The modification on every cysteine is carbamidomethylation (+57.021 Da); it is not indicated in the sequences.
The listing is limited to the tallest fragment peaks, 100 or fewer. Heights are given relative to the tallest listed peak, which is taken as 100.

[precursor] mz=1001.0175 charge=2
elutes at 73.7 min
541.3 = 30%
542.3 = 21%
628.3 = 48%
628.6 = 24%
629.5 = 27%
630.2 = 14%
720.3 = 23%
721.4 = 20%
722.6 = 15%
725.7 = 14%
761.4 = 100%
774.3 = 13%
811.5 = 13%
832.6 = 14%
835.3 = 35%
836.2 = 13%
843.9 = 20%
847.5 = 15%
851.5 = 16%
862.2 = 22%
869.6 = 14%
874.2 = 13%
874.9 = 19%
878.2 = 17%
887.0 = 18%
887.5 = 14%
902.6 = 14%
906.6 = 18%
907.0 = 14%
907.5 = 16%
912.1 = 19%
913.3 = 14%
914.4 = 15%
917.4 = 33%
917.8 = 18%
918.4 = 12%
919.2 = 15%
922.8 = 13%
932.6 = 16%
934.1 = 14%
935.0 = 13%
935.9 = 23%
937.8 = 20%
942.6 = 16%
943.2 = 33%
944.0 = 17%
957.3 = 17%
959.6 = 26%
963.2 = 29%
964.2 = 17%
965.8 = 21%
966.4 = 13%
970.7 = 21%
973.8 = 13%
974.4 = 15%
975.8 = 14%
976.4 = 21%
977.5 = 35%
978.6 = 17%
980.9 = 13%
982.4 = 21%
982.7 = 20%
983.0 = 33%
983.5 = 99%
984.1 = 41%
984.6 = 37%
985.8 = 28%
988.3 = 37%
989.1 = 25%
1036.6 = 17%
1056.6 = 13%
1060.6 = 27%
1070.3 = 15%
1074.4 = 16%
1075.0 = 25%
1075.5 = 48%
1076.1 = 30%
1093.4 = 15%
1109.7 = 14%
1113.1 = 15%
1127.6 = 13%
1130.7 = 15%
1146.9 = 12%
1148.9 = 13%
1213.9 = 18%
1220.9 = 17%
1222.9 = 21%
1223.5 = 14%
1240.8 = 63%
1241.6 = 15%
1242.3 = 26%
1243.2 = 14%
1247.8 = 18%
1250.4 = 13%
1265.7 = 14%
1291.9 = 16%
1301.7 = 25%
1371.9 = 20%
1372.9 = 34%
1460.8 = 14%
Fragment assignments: [(761.4, "y_6"), (1060.6, "y_9 +GEL"), (1301.7, "y_11 +LQ"), (1127.6, "b_11"), (1240.8, "b_12 +L"), (1109.7, "b_11-H2O"), (1241.6, "b_12 13C")]
Proposed peptides:
* ASLLDSILQGELPCDLEK [good]
Mods: only the fixed ones; Error: +3.4 ppm; Share of listed intensity explained: 12%; Bonds covered: 4 of 17; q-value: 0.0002; Order not shown by the fragments: A1-I7, L8-Q9, G10-E11, P13-K18

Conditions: The biological material was derived from Arabidopsis thaliana. Conditions of this sample: strain: Col-0; material: seedlings; time: 12 days growth; extract: Strep-Tactin affinity purification of TST-AGO1 complexes. Digestion protease: trypsin. The mass spectrometer used was Orbitrap Fusion, with CID as the fragmentation method. Low-resolution MS/MS; allow 0.5 m/z on fragment masses.